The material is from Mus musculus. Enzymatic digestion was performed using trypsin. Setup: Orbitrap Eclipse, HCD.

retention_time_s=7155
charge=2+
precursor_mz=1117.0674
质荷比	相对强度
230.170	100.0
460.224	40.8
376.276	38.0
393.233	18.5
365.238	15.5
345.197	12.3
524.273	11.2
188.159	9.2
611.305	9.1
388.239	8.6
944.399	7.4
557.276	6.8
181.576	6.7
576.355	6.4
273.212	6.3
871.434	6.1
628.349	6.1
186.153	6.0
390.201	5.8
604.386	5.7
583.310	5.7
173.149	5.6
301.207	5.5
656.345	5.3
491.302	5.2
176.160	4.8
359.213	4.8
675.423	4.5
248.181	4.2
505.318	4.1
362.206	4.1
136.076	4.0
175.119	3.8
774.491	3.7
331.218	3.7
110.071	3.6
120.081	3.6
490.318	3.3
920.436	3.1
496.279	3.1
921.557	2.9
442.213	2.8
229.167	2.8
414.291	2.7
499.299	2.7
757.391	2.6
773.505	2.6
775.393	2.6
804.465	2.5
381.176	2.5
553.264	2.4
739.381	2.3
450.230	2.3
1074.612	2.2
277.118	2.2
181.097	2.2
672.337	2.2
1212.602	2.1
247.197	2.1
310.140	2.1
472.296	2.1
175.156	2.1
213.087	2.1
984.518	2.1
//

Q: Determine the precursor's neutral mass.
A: From (m/z − 1.00728) × 2 we get 2232.120 Da.

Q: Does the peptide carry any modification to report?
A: Yes, a TMT 6/10/11-plex tag on the N-terminus, oxidation on M5 and a TMT 6/10/11-plex tag on K15.

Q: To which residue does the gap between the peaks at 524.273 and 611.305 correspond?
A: Difference 87.032, in line with serine (S) (residue mass 87.032).

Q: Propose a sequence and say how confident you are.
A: [+229.1629]-YMSPM[+15.9949]EAQEFGILDK[+229.1629] (99%)

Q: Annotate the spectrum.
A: y1+ 376.276, y2+ 491.302, y3+ 604.386, y5+ 774.491, y6+ 921.557, b1+ 393.233, b2+ 524.273, b3+ 611.305, b6-CH4SO+ 920.436, a1+ 365.238, a2+ 496.279, a3+ 583.310, imm(F) 120.081, imm(Y) 136.076, intact tag 230.170